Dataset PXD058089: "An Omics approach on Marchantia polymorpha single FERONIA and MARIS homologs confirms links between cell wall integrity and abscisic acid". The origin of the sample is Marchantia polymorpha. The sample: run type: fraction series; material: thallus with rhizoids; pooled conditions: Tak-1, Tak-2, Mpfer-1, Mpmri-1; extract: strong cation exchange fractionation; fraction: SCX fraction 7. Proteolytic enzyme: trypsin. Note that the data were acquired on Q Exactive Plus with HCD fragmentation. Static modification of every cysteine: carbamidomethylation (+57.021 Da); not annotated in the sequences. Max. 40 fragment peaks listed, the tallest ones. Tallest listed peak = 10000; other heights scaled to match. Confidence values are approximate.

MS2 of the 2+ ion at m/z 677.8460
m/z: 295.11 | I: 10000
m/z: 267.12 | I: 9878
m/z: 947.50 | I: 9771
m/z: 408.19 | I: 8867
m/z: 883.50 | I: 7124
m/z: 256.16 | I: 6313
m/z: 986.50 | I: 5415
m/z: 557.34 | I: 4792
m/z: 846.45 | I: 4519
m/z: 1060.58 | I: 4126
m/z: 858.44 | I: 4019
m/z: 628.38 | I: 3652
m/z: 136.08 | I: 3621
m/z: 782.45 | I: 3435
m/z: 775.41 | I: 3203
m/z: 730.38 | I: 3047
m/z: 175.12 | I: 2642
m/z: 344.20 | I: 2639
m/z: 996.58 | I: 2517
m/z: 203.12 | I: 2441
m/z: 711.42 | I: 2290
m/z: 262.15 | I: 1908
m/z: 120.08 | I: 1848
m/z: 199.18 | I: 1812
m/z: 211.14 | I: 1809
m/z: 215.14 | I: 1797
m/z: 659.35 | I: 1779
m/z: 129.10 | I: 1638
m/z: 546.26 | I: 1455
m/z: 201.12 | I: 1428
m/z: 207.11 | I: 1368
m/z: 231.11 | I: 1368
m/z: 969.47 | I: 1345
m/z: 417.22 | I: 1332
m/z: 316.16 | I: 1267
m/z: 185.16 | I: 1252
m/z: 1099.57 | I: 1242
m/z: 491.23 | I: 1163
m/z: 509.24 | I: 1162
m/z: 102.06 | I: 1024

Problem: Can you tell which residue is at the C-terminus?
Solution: Residue: arginine (R).

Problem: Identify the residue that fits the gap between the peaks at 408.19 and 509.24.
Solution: The difference is 101.05, which corresponds to threonine (T), residue mass 101.05.

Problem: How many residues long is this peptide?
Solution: 12 residues.

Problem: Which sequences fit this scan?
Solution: {"M(+15.99)FLTAM(+15.99)APVVSR": 0.99}

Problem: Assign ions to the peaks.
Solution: 295.11 -> b2, 267.12 -> a2, 947.50 -> y9, 408.19 -> b3, 883.50 -> y9-64, 557.34 -> y5, 846.45 -> y8, 1060.58 -> y10, 628.38 -> y6, 782.45 -> y8-64, 775.41 -> y7, 175.12 -> y1, 344.20 -> b3-64, 996.58 -> y10-64, 711.42 -> y7-64, 262.15 -> y2, 120.08 -> imm. F, 215.14 -> LT internal, 231.11 -> b2-64, 491.23 -> b4-18, 509.24 -> b4
Likely co-fragmented peptide: AALIQQALEQNR/2 at m/z 677.88, with 256.16 -> b3, 417.22 -> y3, 659.35 -> y5, 730.38 -> y6, 858.44 -> y7, 986.50 -> y8